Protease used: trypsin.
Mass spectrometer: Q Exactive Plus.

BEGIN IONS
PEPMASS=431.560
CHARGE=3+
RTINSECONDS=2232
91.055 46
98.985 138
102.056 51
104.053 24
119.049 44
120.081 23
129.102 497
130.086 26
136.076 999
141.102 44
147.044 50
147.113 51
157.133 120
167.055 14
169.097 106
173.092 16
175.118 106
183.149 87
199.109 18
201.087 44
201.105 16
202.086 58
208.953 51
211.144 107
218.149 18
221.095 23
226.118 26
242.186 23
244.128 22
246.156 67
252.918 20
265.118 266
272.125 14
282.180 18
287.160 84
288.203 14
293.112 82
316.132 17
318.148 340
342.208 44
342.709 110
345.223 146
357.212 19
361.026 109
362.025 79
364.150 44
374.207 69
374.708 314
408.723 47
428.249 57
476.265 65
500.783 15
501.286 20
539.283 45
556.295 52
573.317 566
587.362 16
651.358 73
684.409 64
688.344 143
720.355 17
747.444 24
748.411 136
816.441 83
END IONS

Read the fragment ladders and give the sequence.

Neutral mass 1291.658 Da (precursor m/z 431.560, 3+).

y series (read from the C-terminus; start 19.018, water plus a proton):
y1 175.118: +156.100 = R
y2 246.156: +71.038 = A
y3 345.223: +99.067 = V
y4 476.265: +131.042 = M
y5 573.317: +97.052 = P
y6 688.344: +115.027 = D
y7 816.441: +128.097 = K
Remainder from the last y ion to MH+: 476.22 = a gap, not read here

b series read N-terminus first; origin at a proton (1.007):
b2 293.112: +292.105 = a gap that could be E + Y
b3 364.150: +71.038 = A
b? 720.355: +356.205 = a gap, not read here

From b 364.150, y 816.441 and the neutral mass: 113.08 = L/I

That gives [292.105 Da]ALKDPMVAR; these steps do not settle the rest. L = Leu or Ile.

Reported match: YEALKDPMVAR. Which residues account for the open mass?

The gap of 292.105 is YE, calculated 292.106.
Calculated mass 1291.659 Da; observed 1291.658 Da.

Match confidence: 99%
Ions assigned:
102.056,imm. E
104.053,imm. M
136.076,imm. Y
173.092,EA-CO internal
175.118,y1
201.087,EA internal
242.186,LK internal
244.128,KD internal
246.156,y2
265.118,a2
287.160,y5^2+
293.112,b2
345.223,y3
357.212,LKD internal
364.150,b3
408.723,y7^2+
428.249,ALKD internal
476.265,y4
500.783,y9^2+
556.295,y5-NH3
573.317,y5
688.344,y6
720.355,b6
816.441,y7